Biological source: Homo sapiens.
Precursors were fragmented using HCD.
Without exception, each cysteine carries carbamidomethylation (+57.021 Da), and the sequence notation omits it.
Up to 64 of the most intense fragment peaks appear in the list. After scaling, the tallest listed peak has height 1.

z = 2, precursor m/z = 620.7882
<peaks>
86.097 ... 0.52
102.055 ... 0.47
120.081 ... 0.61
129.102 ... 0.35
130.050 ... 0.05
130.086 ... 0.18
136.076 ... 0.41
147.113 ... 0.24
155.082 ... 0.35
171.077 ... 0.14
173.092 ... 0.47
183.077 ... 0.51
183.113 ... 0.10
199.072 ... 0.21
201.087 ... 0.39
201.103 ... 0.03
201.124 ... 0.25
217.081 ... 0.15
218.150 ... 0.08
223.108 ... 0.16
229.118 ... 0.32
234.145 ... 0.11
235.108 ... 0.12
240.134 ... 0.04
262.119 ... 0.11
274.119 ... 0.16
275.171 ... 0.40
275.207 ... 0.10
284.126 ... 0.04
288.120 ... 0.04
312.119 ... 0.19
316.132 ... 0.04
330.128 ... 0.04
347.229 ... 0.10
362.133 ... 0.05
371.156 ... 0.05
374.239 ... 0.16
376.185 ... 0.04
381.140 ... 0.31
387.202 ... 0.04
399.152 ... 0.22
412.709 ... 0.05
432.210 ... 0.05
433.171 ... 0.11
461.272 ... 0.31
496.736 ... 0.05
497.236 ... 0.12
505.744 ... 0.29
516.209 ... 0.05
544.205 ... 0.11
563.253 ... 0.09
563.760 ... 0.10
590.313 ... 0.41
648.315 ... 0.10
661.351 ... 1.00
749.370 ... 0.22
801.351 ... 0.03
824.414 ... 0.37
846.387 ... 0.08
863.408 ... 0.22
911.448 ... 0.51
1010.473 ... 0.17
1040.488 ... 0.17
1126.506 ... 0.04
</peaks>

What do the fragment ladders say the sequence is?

Precursor m/z 620.7882 at 2+ works out to 1239.562 Da neutral mass.

Here is the y series, read from the C-terminus and starting from water plus a proton (19.018):
y1 147.113: +128.095 = K
y2 218.150: +71.037 = A
y3 275.171: +57.021 = G
y4 374.239: +99.068 = V
y5 461.272: +87.033 = S
y6 590.313: +129.041 = E
y7 661.351: +71.038 = A
y8 824.414: +163.063 = Y
y9 911.448: +87.034 = S
y10 1040.488: +129.040 = E
Last y ion to whole peptide (MH+): 200.08 = a gap that could be A + E

With a proton (1.007) as the starting point, the b ladder from the N-terminus reads:
b2 201.087: +200.080 = a gap that could be A + E
b3 330.128: +129.041 = E

What the steps support is (200.080 Da)ESYAESVGAK; they leave the rest open.

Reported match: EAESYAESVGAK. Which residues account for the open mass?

200.080: EA, 200.080 by calculation
The whole peptide comes to 1239.562 Da, against 1239.562 measured.

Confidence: 99%
Peak annotations: 147.113 y1, 218.150 y2, 275.171 y3, 374.239 y4, 461.272 y5, 590.313 y6, 661.351 y7, 824.414 y8, 412.709 y8(2+), 911.448 y9, 1040.488 y10, 201.087 b2, 330.128 b3, 129.102 y1-H2O, 130.086 y1-NH3, 201.124 y2-NH3, 183.077 b2-H2O, 312.119 b3-H2O, 399.152 b4-H2O, 102.055 a1, 173.092 a2, 199.072 int ES-H2O, 217.081 int ES, 235.108 int YA, 288.120 int AES, 136.076 immonium Y